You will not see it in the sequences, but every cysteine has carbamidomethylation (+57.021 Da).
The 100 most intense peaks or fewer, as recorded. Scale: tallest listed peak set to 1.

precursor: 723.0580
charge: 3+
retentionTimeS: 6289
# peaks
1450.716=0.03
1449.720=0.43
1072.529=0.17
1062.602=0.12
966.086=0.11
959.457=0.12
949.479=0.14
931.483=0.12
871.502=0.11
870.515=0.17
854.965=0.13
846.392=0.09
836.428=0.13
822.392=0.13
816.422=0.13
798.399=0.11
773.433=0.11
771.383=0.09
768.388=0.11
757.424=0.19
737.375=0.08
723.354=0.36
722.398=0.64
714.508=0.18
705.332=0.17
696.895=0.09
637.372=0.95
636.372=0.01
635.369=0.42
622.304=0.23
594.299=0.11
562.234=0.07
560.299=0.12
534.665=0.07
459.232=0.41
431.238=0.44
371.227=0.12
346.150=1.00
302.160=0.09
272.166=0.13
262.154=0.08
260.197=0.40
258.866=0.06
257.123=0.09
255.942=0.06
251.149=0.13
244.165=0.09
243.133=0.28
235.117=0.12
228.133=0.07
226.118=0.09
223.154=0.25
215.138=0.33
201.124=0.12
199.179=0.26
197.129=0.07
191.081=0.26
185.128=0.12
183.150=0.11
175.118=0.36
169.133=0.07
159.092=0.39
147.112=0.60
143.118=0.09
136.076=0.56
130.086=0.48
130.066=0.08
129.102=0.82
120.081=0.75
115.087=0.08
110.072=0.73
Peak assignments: 346.15: b3, 129.10: y1-H2O, 120.08: imm. F, 110.07: imm. H, 147.11: y1, 136.08: imm. Y, 130.09: y1-NH3, 431.24: a4, 459.23: b4, 260.20: y2, 215.14: internal TL, 243.13: internal EI, 191.08: b2-H2O, 223.15: internal HL-CO, 622.30: b5, 705.33: b6-H2O, 949.48: y8, 836.43: b7, 854.97: y14^2, 251.15: internal HL, 816.42: b14^2, 371.23: y3-H2O, 1062.60: b9, 931.48: b8-H2O, 235.12: internal PH, 594.30: a5, 773.43: y13^2, 737.38: y6, 197.13: internal TL-H2O
Call: (pyro)-QPHLYTLIIRPDNSFEIK
Posterior probability: 0.99
Theoretical neutral mass: 2166.1473 Da | Bonds covered: 10 of 17 | Observed mass: 2166.152 Da

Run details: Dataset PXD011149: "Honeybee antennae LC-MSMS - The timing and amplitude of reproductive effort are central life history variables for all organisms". The sample comes from Apis mellifera. Nurse bee antennae homogenized in liquid nitrogen, urea/thiourea/CHAPS lysis, trypsin digestion, high pH reversed-phase fractionation into 7 fractions; nano-LC-MS/MS on Q Exactive HF with EASY-nLC 1200; label-free quantification in PEAKS. Peptides were produced with trypsin as the protease.